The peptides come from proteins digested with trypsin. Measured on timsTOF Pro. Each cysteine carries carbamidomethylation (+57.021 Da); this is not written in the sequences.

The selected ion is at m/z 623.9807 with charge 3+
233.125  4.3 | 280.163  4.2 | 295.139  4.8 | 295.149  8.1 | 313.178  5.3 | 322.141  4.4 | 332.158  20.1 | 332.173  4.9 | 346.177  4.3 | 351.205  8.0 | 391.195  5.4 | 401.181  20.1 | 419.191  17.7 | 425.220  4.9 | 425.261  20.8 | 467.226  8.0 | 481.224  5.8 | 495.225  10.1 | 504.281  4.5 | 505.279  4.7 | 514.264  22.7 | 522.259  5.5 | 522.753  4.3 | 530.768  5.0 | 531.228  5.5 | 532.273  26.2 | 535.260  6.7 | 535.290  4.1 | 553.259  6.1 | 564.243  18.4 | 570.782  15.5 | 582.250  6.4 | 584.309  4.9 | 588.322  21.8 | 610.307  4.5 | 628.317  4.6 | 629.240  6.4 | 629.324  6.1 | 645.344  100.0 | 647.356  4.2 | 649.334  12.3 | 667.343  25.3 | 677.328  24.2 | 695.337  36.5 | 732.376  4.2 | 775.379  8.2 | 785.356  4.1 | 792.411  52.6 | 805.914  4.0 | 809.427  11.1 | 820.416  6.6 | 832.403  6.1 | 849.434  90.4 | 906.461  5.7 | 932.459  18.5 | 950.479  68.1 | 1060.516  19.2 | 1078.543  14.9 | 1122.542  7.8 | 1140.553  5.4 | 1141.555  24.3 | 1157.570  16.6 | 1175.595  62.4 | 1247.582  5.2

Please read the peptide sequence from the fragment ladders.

The neutral mass calculated from the precursor m/z 623.9807 and charge 3+ is 1868.920 Da.

y series | from C-terminus | start H2O + H+ (19.018):
y(n) 425.261: +406.243 = residues left unassigned
y(n) 588.322: +163.061 = Y
y(n) 645.344: +57.022 = G
y(n) 792.411: +147.067 = F
y(n) 849.434: +57.023 = G
y(n) 950.479: +101.045 = T
y(n) 1078.543: +128.064 = Q
y(n) 1175.595: +97.052 = P
From the final y ion to the full peptide (MH+): 694.33 = residues left unassigned

b ions: N-terminus first, starting mass one proton (1.007):
b(n) 332.158: +331.151 = residues left unassigned
b(n) 495.225: +163.067 = Y
b(n) 582.250: +87.025 = S
b(n) 695.337: +113.087 = L/I

What the steps support is [gap 331.151]YSLPQTGFGY[gap 406.243]; they leave the rest open. L = Leu or Ile.

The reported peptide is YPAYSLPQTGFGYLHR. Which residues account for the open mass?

Gap 331.151 -> YPA (331.153)
Gap 406.243 -> LHR (406.244)
The whole peptide comes to 1868.921 Da, against 1868.920 measured.

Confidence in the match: near certain, 98%
Fragment annotation:
233.125,a2
295.149,y2-NH3
322.141,AYS internal
332.158,b3
419.191,PAYS internal
425.220,y7++
425.261,y3
467.226,y8-NH3++
495.225,b4
530.768,y9-H2O++
532.273,PAYSL internal
564.243,b5-H2O
582.250,b5
588.322,y4
628.317,y5-NH3
629.324,PAYSLP internal
645.344,y5
667.343,a6
677.328,b6-H2O
695.337,b6
775.379,y6-NH3
792.411,y6
832.403,y7-NH3
849.434,y7
950.479,y8
1078.543,y9
1157.570,y10-H2O
1175.595,y10